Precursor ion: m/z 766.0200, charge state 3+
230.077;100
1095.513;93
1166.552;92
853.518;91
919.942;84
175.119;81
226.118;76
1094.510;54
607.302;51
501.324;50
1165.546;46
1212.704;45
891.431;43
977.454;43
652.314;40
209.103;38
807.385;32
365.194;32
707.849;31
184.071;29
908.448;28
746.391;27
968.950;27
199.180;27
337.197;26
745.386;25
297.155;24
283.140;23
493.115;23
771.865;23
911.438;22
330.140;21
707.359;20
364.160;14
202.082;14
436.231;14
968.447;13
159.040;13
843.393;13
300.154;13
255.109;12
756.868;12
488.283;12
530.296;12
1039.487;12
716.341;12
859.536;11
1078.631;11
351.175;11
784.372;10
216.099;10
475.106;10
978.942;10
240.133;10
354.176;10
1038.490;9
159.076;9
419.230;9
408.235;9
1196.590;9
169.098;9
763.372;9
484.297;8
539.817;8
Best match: [+43.0058]-DALDGPAAEAEPEHSFDGLRR (0.90)
Monoisotopic mass: 2295.0516 Da | Precursor error: -5.8 ppm | Intensity explained: 41% | Bond coverage: 10 of 20 | Taxon: Homo sapiens | Neutral mass: 2295.038 Da
Assignments: 159.040 [b1], 175.119 [y1], 202.082 [a2], 226.118 [int GPA], 230.077 [b2], 240.133 [int PAA], 297.155 [int GPAA], 300.154 [int ALD], 364.160 [int PEH], 484.297 [y4-NH3], 501.324 [y4], 607.302 [y10 2+], 746.391 [y6-NH3], 771.865 [y13 2+], 807.385 [y14 2+], 891.431 [y16 2+], 919.942 [y17 2+], 968.447 [y18-H2O 2+], 968.950 [y18-NH3 2+], 977.454 [y18 2+]

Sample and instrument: Sample: Homo sapiens. Recorded for this sample: material: lung tissue; clinical group: lung squamous cell carcinoma tumor; method: label-free LC-MS/MS, Q Exactive, basic reversed-phase fractionation; fraction: bRPLC fraction 01. Digestion enzyme: trypsin. Method used for fragmentation: HCD.